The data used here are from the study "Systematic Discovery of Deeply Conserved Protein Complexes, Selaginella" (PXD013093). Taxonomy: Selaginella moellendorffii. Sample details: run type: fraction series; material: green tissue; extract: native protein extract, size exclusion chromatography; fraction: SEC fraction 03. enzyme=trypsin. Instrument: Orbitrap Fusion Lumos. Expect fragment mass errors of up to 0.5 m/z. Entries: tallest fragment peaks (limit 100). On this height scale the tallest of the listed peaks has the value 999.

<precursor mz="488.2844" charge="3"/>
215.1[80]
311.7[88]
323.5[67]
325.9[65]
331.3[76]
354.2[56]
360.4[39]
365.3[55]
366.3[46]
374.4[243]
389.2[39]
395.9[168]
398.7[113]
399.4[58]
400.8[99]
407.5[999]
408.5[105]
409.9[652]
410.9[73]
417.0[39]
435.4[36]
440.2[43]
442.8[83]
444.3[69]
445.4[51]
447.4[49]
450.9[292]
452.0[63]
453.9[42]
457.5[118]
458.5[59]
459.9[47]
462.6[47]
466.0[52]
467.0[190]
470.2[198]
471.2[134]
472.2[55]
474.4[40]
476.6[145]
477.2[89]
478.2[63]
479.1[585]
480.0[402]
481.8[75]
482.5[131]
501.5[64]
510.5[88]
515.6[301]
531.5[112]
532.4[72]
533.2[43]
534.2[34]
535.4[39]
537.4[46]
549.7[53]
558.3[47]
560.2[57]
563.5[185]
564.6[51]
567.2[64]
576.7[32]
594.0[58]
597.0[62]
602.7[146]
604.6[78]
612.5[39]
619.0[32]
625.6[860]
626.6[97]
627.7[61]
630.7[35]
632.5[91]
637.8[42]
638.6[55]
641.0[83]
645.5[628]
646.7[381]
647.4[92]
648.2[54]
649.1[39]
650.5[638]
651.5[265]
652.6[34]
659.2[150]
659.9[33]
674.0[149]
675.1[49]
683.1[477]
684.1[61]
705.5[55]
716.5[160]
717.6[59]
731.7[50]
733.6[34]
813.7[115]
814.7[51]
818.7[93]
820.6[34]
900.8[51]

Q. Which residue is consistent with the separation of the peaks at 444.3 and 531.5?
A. The interval measures 87.2 and matches serine (S), residue mass 87.0.

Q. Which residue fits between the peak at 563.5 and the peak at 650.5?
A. The distance between the peaks is 87.0, which fits the residue mass of serine (S), 87.0.

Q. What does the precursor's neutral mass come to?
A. It comes to 1461.831 Da, via (m/z − 1.00728) × 3.

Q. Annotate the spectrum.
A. 331.3 = y3, 374.4 = b8^2, 400.8 = b9-H2O^2, 407.5 = y8^2, 409.9 = b9^2, 444.3 = y4, 450.9 = y9^2, 467.0 = b10^2, 482.5 = prec-H2O^3, 510.5 = b11^2, 531.5 = y5, 563.5 = b6, 564.6 = b6+i, 602.7 = b13^2, 645.5 = y6, 650.5 = b7, 651.5 = b7+i, 659.2 = b14^2, 716.5 = y7, 717.6 = y7+i, 813.7 = y8, 814.7 = y8+i, 818.7 = b9

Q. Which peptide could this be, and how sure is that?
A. GIGHVVSPANSLAIK (prob. 0.99)